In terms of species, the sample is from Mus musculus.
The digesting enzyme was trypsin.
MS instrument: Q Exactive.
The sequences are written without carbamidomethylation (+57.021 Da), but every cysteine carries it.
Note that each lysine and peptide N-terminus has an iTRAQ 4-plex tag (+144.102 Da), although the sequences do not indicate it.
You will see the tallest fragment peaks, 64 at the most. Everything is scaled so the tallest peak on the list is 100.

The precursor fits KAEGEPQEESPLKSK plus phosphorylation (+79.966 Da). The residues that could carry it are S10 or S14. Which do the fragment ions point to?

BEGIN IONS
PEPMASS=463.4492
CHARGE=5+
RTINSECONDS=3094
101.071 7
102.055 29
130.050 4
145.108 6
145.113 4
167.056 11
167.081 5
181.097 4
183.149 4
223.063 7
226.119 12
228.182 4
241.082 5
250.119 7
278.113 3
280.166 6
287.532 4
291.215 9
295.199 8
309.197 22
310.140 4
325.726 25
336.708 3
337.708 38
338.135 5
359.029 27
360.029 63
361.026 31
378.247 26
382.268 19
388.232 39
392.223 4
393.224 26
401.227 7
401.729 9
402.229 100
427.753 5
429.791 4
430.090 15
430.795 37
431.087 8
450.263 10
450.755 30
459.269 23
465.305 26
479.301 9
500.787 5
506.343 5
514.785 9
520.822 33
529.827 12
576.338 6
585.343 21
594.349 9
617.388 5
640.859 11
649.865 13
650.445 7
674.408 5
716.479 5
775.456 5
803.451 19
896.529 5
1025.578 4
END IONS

The modification is placed on S10, which gives KAEGEPQEES(+79.97)PLKSK. Take y3²⁺ at 325.726, y2 at 378.247 and y5²⁺ at 430.795: this evidence fits S10 and not S14.

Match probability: 0.99
Interpreted peaks: imm Q = 101.07; imm E = 102.06; whole tag = 145.11; int PQ = 226.12; y5³⁺ = 287.53; y1 = 291.22; b3²⁺ = 309.20; y3²⁺ = 325.73; b4²⁺ = 337.71; y2 = 378.25; y4²⁺ = 382.27; b5-H2O²⁺ = 393.22; b5²⁺ = 402.23; y5²⁺ = 430.80; b6²⁺ = 450.76; y6-H3PO4²⁺ = 465.31; b7²⁺ = 514.79; y7-H3PO4²⁺ = 529.83; y8-H3PO4²⁺ = 594.35; b3 = 617.39; y3 = 650.45; b4 = 674.41; a5 = 775.46; b5 = 803.45